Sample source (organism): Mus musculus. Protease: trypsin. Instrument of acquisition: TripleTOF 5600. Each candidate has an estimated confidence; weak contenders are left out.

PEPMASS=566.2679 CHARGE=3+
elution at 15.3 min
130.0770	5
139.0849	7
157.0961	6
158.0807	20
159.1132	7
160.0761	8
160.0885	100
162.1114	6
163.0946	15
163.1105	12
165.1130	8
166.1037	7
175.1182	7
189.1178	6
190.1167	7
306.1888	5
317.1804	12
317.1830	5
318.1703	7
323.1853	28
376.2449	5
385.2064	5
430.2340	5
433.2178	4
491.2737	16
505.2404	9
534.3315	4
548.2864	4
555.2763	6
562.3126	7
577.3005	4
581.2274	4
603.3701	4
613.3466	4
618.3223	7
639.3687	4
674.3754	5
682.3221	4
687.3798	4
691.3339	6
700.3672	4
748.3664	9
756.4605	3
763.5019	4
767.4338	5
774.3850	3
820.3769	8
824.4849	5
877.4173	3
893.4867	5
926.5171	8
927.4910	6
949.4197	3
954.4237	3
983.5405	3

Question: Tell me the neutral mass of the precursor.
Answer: 1695.782 Da, found by subtracting 1.00728 from the m/z and multiplying the difference by 3.

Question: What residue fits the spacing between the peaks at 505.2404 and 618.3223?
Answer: A residue mass of 113.0841, that of leucine or isoleucine (L/I), matches the observed gap of 113.0819.

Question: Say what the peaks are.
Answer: 175.1182 (y1); 505.2404 (y4); 618.3223 (y5); 820.3769 (y7); 949.4197 (y8); 376.2449 (b1); 491.2737 (b2); 562.3126 (b3); 748.3664 (b5); 877.4173 (b6)

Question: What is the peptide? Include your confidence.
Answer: [+304.2054]-ADAEGESDLENSR (confident)

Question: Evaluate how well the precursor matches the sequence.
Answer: Calculated m/z 566.2691 implies an error of -2.1 ppm.